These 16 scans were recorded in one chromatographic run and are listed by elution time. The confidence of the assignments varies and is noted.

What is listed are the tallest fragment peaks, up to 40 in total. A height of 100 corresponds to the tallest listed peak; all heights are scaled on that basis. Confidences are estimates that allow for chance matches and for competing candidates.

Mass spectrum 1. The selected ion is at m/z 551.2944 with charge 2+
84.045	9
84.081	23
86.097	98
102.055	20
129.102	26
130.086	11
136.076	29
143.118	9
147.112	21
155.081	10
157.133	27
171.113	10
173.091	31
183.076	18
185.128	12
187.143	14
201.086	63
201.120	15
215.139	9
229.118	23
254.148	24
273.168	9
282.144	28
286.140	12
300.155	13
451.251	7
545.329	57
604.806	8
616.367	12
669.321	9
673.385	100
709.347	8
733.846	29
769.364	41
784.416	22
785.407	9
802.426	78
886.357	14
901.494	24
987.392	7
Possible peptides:
- EAVEGAPSTLK, probability 98%
Peak labels: immonium E-H2O at 84.045, immonium K-NH3 at 84.081, immonium L/I at 86.097, a(1) at 102.055, y(1)-H2O at 129.102, y(1)-NH3 at 130.086, int(AV-CO) at 143.118, y(1) at 147.112, int(AV) at 171.113, a(2) at 173.091, b(2)-H2O at 183.076, int(TL-CO) at 187.143, b(2) at 201.086, int(TL) at 215.139, int(VE) at 229.118, y(5)++ at 273.168, b(3)-H2O at 282.144, int(VEG) at 286.140, b(3) at 300.155, y(9)++ at 451.251, y(5) at 545.329, y(6) at 616.367, y(7) at 673.385, y(8)-H2O at 784.416, y(8)-NH3 at 785.407, y(8) at 802.426, y(9) at 901.494

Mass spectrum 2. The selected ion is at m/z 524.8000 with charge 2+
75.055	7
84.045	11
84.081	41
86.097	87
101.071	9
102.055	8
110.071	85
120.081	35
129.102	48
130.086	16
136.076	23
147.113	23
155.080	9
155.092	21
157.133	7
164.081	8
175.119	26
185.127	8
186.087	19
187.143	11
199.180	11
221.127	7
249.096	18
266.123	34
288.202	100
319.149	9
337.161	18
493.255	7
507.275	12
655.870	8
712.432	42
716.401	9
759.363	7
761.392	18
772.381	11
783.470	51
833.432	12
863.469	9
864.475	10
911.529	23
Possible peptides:
- HQAPVIDIR, probability 85%
Peak labels: immonium Q-NH3 at 84.045, immonium L/I at 86.097, immonium Q at 101.071, immonium H at 110.071, y(1) at 175.119, b(2)-NH3 at 249.096, b(2) at 266.123, y(2) at 288.202, b(3)-H2O at 319.149, b(3) at 337.161, y(6) at 712.432, b(7) at 761.392, y(7) at 783.470, y(8) at 911.529

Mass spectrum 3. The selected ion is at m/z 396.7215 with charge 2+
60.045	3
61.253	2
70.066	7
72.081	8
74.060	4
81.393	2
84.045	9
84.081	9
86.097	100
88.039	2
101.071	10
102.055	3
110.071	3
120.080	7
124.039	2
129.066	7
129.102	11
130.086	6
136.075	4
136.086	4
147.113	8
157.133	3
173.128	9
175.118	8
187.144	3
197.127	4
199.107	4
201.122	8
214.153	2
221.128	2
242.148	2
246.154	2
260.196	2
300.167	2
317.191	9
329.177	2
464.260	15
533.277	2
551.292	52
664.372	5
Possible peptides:
- GAISFAAR, probability 90%
Peak labels: immonium S at 60.045, immonium L/I at 86.097, a(2) at 101.071, immonium F at 120.080, b(2) at 129.066, int(IS-CO) at 173.128, y(1) at 175.118, int(IS) at 201.122, a(3) at 214.153, b(3) at 242.148, y(2) at 246.154, y(3)-NH3 at 300.167, y(3) at 317.191, b(4) at 329.177, y(4) at 464.260, y(5)-H2O at 533.277, y(5) at 551.292, y(6) at 664.372

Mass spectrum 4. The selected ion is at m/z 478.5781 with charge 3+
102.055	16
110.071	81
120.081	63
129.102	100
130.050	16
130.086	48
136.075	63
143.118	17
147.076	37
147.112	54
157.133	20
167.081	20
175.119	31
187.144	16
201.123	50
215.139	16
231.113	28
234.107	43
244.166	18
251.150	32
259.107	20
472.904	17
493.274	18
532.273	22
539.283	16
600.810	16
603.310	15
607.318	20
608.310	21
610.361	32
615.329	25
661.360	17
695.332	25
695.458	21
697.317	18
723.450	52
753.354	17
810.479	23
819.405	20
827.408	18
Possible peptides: unknown

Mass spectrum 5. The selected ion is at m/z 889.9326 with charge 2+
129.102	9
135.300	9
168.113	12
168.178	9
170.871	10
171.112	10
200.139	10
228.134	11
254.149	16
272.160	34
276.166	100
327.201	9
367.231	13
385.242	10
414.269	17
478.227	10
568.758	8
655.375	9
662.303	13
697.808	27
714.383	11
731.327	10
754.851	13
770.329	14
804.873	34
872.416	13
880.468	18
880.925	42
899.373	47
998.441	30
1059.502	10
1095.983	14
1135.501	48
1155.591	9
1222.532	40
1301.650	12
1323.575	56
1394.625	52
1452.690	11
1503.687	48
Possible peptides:
- GITIATSHVEYESDTR, probability 98%
Peak labels: b(2) at 171.112, b(3)-H2O at 254.149, b(3) at 272.160, y(2) at 276.166, b(4)-H2O at 367.231, b(4) at 385.242, y(4) at 478.227, y(11)++ at 662.303, y(12)++ at 697.808, y(6) at 770.329, y(14)++ at 804.873, prec-H2O++ at 880.925, y(7) at 899.373, y(8) at 998.441, y(9) at 1135.501, y(10) at 1222.532, b(12) at 1301.650, y(11) at 1323.575, y(12) at 1394.625, b(14) at 1503.687

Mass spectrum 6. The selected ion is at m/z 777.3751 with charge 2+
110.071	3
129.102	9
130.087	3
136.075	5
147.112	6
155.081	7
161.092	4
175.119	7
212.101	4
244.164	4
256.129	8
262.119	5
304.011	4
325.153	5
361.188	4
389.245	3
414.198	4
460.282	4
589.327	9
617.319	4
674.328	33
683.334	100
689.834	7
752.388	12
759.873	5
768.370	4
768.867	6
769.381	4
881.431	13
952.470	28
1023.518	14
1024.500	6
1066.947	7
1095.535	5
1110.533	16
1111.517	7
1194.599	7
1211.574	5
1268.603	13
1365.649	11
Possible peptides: none found

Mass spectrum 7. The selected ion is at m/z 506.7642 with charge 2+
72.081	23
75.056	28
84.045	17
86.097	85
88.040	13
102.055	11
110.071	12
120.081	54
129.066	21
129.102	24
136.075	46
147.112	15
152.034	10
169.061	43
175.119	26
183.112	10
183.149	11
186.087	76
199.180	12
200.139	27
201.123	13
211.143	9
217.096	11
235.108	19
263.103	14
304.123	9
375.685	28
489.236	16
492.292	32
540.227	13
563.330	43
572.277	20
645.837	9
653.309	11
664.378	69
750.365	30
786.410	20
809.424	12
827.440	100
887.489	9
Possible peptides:
- GQYTAGFLR, probability 95%
Peak labels: immonium Q-NH3 at 84.045, immonium L/I at 86.097, immonium F at 120.081, int(AG) at 129.066, immonium Y at 136.075, b(2)-NH3 at 169.061, y(1) at 175.119, b(2) at 186.087, y(4) at 492.292, y(5) at 563.330, y(6) at 664.378, y(7)-H2O at 809.424, y(7) at 827.440

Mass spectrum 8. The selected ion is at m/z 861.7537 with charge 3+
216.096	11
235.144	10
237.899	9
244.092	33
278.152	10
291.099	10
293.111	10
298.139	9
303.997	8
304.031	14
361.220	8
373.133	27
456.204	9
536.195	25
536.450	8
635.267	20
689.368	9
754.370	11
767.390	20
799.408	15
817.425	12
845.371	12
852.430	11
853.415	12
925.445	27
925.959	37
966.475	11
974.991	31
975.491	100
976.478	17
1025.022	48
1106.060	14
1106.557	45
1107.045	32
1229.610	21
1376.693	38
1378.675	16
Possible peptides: no confident match

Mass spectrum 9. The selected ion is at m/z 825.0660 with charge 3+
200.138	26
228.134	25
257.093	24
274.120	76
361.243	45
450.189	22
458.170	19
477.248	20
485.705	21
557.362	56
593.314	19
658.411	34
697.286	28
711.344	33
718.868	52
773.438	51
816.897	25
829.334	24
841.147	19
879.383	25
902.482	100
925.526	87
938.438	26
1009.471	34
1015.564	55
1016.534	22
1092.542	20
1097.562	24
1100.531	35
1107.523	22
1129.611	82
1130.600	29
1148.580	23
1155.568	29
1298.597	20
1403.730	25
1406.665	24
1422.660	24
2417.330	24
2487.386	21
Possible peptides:
- IC(cam)PAPC(cam)EAAC(cam)TLNLEDTPVTIK, probability 90%
Peak labels: b(2) at 274.120, y(3) at 361.243, int(APC(cam)E) at 458.170, y(5) at 557.362, y(6) at 658.411, y(7) at 773.438, y(8) at 902.482, y(9) at 1015.564, y(20)++ at 1100.531, y(10) at 1129.611

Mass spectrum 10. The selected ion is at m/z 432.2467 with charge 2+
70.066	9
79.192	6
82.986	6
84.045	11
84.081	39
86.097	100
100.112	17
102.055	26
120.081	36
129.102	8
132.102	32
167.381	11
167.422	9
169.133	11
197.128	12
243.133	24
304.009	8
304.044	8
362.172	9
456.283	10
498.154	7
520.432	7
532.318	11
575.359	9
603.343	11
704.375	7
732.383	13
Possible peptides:
- KLDVFEL, probability 55%
Peak labels: immonium E-H2O at 84.045, immonium K-NH3 at 84.081, immonium L/I at 86.097, immonium E at 102.055, immonium F at 120.081, y(1) at 132.102, y(2)-H2O at 243.133, int(DVF) at 362.172, b(4) at 456.283, a(5) at 575.359, b(5) at 603.343, b(6) at 732.383

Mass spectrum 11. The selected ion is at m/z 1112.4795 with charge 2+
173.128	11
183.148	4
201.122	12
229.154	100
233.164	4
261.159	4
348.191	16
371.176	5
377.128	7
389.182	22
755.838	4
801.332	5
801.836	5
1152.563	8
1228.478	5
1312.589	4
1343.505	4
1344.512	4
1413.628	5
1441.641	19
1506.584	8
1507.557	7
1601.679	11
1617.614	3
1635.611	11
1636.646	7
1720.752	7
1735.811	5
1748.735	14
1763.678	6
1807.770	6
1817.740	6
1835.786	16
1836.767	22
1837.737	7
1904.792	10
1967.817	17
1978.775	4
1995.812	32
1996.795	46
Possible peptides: no confident match

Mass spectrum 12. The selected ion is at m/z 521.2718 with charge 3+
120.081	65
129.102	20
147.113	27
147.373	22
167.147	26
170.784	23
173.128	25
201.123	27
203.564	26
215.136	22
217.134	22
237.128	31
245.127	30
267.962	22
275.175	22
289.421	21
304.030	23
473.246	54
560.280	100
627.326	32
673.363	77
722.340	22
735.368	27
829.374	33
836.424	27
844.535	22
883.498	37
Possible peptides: none found

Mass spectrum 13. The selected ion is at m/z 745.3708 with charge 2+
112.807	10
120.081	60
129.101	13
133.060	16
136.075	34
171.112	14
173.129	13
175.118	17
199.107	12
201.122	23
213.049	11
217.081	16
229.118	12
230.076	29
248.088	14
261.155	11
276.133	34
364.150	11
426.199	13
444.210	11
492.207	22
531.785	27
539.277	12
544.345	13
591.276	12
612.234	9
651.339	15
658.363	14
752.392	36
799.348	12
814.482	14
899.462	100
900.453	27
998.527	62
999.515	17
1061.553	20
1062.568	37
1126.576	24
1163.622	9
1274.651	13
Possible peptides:
- TDFQVFTELAYR, probability 99%
Peak labels: immonium F at 120.081, immonium Y at 136.075, y(1) at 175.118, b(2) at 217.081, int(FQ) at 276.133, b(3) at 364.150, b(4) at 492.207, b(5) at 591.276, y(5) at 651.339, y(6) at 752.392, y(7) at 899.462, y(8) at 998.527, y(9) at 1126.576

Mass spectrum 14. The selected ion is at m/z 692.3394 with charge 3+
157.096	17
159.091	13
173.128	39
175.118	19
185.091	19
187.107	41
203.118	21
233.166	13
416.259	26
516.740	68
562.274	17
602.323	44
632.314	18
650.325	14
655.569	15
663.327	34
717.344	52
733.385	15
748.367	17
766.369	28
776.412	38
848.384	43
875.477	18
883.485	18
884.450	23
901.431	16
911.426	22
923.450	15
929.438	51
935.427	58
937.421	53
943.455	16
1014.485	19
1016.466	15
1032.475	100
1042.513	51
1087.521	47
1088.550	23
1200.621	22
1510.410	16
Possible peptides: no reliable match

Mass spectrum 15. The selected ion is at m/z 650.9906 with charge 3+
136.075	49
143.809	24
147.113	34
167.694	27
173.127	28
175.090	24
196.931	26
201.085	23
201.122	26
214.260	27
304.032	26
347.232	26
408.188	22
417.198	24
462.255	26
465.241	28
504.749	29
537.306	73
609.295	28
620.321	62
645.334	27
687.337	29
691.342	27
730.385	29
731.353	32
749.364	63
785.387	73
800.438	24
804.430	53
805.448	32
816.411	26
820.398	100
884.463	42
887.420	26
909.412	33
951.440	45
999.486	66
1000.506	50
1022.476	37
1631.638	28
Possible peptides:
- MNKAELIEAMAESADISK, probability 99%
Peak labels: y(1) at 147.113, y(3) at 347.232, y(4) at 462.255, b(8)++ at 465.241, y(6) at 620.321, b(6) at 687.337, y(7)-H2O at 731.353, y(7) at 749.364, b(7) at 800.438, y(8) at 820.398, y(9) at 951.440, b(9) at 1000.506, y(10) at 1022.476

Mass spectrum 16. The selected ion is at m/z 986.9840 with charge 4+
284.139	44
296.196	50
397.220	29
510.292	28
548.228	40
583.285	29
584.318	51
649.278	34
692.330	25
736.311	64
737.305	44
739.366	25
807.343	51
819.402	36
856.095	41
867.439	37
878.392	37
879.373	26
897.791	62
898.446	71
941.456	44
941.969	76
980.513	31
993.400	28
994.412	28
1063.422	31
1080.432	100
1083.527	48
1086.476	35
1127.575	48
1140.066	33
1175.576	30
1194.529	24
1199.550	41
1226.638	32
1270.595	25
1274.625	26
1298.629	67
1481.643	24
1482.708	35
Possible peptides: no reliable match

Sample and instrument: Metaproteomic study of gill tissue from the lucinid clam Loripes orbiculatus collected in intertidal seagrass meadows at two sites, characterising the sulfur-oxidizing symbiont and a novel intracellular Shewanella symbiont. Twenty specimens (10 per site) were analysed. Gill proteins extracted in SDT buffer and digested with trypsin by FASP; 800 ng of peptides separated on a 75 cm C18 column with a 140 min gradient; Q Exactive HF data-dependent top-15 HCD acquisition. Conditions of this sample: organism: Loripes orbiculatus with symbionts (Candidatus Thiodiazotropha taylori, Shewanella sp.); material: gill tissue; setting: intertidal seagrass sediment. The digesting enzyme was trypsin. Acquisition details: instrument Q Exactive HF, fragmentation HCD.